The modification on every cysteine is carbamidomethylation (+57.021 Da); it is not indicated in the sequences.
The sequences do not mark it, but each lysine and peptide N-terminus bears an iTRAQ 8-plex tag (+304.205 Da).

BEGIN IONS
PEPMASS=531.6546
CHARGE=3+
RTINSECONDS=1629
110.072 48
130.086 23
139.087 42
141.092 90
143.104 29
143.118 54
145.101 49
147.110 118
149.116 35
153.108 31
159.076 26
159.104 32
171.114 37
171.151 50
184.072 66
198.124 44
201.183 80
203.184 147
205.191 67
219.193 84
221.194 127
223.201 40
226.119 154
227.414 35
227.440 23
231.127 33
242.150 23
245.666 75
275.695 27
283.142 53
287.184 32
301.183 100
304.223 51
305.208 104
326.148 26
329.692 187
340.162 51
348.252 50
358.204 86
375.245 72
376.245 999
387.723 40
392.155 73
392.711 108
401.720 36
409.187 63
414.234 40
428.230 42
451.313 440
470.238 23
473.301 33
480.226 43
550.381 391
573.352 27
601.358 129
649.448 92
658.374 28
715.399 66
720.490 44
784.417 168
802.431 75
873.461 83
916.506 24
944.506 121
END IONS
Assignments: y1 +K 451.313 | y2 +V 550.381 | y2 2+ 275.695 | y3 +V 649.448 | y4 +A 720.490 | b1 +A 376.245 | b2 +P 473.301 | b3 +Q 601.358 | b4 +G 658.374 | b5 +G 715.399 | b6 +S 802.431 | b7 +A 873.461 | b8 +A 944.506 | b6-H2O 784.417 | a1 348.252 | a3 573.352 | a8 916.506 | int. SA 159.076 | int. PQ-CO 198.124 | int. PQ 226.119 | int. AAV 242.150 | intact tag 305.208
Possible identities:
  APQGGSAAVVK [high, 99%]
Calculated monoisotopic mass: 1591.9507 Da
Error: -5.5 ppm
Explained intensity: 55%
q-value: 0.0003
Protein: EGF-like domain-containing protein (A0A452DQW4)
Species: Capra hircus
Residues whose order the peaks leave open: none

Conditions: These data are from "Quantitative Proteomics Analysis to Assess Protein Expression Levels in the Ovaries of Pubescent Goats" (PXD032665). Sample species: Capra hircus. Recorded for this sample: strain: Anhui white goat; material: ovary; itraq mix: prepubertal and pubertal ovaries. Cleaved with trypsin. Data acquired on Q Exactive HF.